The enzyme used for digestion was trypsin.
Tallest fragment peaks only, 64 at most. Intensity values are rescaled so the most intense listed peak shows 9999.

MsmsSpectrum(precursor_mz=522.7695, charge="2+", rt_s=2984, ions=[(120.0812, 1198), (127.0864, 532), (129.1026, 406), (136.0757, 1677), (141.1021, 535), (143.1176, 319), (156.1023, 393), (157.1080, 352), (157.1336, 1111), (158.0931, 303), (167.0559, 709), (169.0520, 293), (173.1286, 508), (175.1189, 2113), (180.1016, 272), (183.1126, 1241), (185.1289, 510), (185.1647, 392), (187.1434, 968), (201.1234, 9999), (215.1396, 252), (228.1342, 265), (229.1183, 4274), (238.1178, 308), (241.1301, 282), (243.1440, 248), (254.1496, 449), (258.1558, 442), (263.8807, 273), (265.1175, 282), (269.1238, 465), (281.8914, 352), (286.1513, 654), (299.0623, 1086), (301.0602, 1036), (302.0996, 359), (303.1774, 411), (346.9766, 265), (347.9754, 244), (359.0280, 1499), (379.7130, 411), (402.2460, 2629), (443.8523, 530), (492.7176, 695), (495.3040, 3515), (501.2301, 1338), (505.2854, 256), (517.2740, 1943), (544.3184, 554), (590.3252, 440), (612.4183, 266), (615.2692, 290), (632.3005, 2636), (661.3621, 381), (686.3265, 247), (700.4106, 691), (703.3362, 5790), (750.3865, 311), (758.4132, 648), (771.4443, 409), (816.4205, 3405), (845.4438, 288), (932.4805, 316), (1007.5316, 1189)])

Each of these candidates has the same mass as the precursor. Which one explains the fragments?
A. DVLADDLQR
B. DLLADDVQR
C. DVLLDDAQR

Choice B (DLLADDVQR). Ion matches (b and y): 2 for A, 8 for B and 2 for C.

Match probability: 99%
Explained peaks:
157.1080	y1-H2O
157.1336	internal LA-CO
158.0931	y1-NH3
175.1189	y1
185.1289	internal LA
201.1234	a2
228.1342	internal VQ
229.1183	b2
286.1513	y2-NH3
302.0996	internal ADD
303.1774	y2
402.2460	y3
517.2740	y4
615.2692	y5-NH3
632.3005	y5
703.3362	y6
816.4205	y7